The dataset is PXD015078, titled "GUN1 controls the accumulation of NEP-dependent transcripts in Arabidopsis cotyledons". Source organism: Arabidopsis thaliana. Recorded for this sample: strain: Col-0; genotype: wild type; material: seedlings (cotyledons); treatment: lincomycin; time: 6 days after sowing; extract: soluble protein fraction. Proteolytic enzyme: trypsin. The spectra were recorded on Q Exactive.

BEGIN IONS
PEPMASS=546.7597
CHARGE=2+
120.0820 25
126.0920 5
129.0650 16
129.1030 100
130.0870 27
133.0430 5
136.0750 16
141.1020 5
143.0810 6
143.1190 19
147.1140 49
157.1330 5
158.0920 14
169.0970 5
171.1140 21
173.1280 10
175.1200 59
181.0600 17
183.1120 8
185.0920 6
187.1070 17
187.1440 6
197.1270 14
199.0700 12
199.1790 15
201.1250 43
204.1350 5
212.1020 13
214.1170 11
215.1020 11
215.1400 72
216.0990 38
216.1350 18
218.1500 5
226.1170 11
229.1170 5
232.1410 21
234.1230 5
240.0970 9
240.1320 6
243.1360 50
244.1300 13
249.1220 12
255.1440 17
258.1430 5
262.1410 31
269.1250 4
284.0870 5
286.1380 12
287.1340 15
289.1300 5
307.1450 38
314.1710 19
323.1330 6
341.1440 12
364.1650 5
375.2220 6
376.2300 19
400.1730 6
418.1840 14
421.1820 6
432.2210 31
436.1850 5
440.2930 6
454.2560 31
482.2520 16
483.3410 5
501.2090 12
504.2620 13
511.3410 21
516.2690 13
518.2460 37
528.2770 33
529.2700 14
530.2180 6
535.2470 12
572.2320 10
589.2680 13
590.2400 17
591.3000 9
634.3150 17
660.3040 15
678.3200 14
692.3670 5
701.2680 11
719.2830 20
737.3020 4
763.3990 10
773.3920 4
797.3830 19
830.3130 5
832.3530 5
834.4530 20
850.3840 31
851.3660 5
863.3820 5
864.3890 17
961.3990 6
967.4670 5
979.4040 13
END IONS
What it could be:
1. IEGDSSKDEL (fairly high)
Modifications: none | Molecular formula: C44H73N11O21 | Theoretical neutral mass: 1091.4982 Da | Bond coverage: 7 of 9 | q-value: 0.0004 | Source protein: Protein disulfide isomerase-like 1-3 (PDIL1-3, Q8VX13) | Organism: Arabidopsis thaliana | Observed mass: 1091.505 Da | Stretches of unproven order: G3-D4, K7-D8
Annotated peaks:
m/z 215.1400: a2
m/z 243.1360: b2
m/z 850.3840: y8
m/z 660.3040: y6-H2O
m/z 678.3200: y6
m/z 979.4040: y9
m/z 504.2620: y4
m/z 591.3000: y5
m/z 961.3990: b9
m/z 832.3530: b8